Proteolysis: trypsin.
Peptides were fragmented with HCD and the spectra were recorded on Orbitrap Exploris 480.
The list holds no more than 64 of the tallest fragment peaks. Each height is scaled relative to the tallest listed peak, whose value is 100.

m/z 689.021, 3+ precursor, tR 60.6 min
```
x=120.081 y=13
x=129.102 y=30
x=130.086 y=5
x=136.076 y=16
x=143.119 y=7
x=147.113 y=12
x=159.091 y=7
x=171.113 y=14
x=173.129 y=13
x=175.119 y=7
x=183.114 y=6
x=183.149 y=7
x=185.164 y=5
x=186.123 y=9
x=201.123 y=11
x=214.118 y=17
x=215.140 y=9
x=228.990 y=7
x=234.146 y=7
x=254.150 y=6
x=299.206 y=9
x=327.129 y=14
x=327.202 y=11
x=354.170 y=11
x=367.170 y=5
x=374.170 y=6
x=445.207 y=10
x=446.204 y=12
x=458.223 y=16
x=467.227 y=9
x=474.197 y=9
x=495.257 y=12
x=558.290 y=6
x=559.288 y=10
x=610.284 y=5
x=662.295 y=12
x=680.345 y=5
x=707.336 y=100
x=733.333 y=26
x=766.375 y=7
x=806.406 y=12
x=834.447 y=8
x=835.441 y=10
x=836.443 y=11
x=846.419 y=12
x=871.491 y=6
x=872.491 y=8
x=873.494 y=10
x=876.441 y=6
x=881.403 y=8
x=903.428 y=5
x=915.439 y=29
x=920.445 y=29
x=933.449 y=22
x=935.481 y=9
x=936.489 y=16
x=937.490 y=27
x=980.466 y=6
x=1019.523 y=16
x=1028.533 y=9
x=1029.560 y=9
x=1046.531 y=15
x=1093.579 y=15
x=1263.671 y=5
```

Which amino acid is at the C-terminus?
Lysine, i.e. K.

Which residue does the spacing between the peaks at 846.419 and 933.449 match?
The residue matching the gap of 87.030 is serine (S), residue mass 87.032.

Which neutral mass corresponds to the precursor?
That works out to 2064.041 Da: (m/z − 1.00728) × 3.

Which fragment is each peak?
[(120.081, "F immonium"), (129.102, "y1-18"), (130.086, "y1-17"), (147.113, "y1"), (173.129, "int. IS-28"), (183.114, "int. IS-18"), (186.123, "int. VN-28"), (201.123, "int. IS"), (214.118, "int. VN"), (234.146, "y2"), (327.129, "int. PDN"), (327.202, "int. IVN"), (354.170, "y6(2+)"), (367.170, "b6(2+)"), (374.170, "int. PFE"), (445.207, "int. PFEA"), (458.223, "b8-18(2+)"), (467.227, "b8(2+)"), (474.197, "int. PDNF"), (495.257, "y4"), (558.290, "y10-17(2+)"), (610.284, "y5"), (662.295, "b5"), (707.336, "y6"), (733.333, "b6"), (806.406, "y7"), (846.419, "b7"), (903.428, "y8-17"), (915.439, "b8-18"), (920.445, "y8"), (933.449, "b8"), (1019.523, "y9"), (1028.533, "b9-18"), (1046.531, "b9")]

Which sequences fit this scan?
1. KC[Carbamidomethyl]PFEAISIVNVPDNFSK 99%

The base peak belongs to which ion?
m/z 707.336 is due to y6, that is, the last 6 residues (PDNFSK), charge 1+.